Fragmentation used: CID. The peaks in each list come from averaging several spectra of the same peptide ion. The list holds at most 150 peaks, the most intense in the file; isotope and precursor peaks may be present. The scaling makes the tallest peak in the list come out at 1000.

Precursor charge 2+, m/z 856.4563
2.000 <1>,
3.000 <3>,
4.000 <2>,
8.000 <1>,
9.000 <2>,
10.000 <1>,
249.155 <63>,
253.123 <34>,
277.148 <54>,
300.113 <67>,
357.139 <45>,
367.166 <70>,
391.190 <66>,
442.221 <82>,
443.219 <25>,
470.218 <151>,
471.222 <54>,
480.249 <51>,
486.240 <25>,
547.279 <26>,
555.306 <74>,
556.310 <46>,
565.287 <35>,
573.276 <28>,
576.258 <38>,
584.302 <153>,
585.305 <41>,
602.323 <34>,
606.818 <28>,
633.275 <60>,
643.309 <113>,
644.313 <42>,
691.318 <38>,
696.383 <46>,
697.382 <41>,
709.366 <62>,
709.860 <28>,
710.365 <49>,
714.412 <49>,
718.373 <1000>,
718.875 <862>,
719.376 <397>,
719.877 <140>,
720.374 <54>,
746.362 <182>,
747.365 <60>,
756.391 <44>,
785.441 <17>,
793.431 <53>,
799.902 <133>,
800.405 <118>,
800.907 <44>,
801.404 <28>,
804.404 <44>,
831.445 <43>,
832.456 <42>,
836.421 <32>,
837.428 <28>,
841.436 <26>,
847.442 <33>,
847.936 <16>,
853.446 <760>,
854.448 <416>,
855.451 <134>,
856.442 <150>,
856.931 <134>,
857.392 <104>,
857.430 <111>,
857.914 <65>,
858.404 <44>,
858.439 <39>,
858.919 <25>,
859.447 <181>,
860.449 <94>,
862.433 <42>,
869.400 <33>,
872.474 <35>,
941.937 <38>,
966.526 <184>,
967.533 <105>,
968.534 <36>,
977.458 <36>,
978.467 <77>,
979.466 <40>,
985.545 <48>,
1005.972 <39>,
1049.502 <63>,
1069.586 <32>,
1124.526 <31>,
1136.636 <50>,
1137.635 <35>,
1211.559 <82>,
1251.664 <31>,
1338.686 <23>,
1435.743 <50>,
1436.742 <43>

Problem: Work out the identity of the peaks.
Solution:
253.12 y2 +PH
367.17 y3 +N
480.25 y4 +I
643.31 y5 +Y
756.39 y6 +I
853.45 y7 +P
966.53 y8 +L
1136.64 y10 +GL
1251.66 y11 +D
1338.69 y12 +S
1435.74 y13 +P
718.37 y13++
799.90 y14++ +Y
277.15 b2 +IY
576.26 b5 +PSD
633.28 b6 +G
746.36 b7 +L
859.45 b8 +L
1069.59 b10 +PI
836.42 y7-NH3
709.37 y13-H2O++
443.22 b4-H2O
841.44 b8-H2O
249.16 a2
831.45 a8
847.44 parent-H2O++
856.44 parent++
300.11 PSD internal
357.14 PSDG internal
391.19 YIN internal
470.22 PSDGL internal
471.22 PSDGL internal M+1
644.31 y5 M+1
709.86 y13-H2O++ M+1
718.88 y13++ M+1
719.38 y13++ M+2
719.88 y13++ M+3
747.37 b7 M+1
800.41 y14++ M+1
800.91 y14++ M+2
801.40 y14++ M+3
832.46 a8 M+1
837.43 y7-NH3 M+1
847.94 parent-H2O++ M+1
854.45 y7 M+1
855.45 y7 M+2
856.93 parent++ M+1
857.43 parent++ M+2
860.45 b8 M+1
967.53 y8 M+1
968.53 y8 M+2
1137.64 y10 M+1
1436.74 y13 M+1

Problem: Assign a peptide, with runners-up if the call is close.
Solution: IYPSDGLLPIYINPH 0.99

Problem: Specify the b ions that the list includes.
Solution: b2, b5, b6, b7, b8 and b10.

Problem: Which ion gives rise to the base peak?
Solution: The identity of the m/z 718.373 peak is y13++: the last 13 residues (PSDGLLPIYINPH), charge 2+.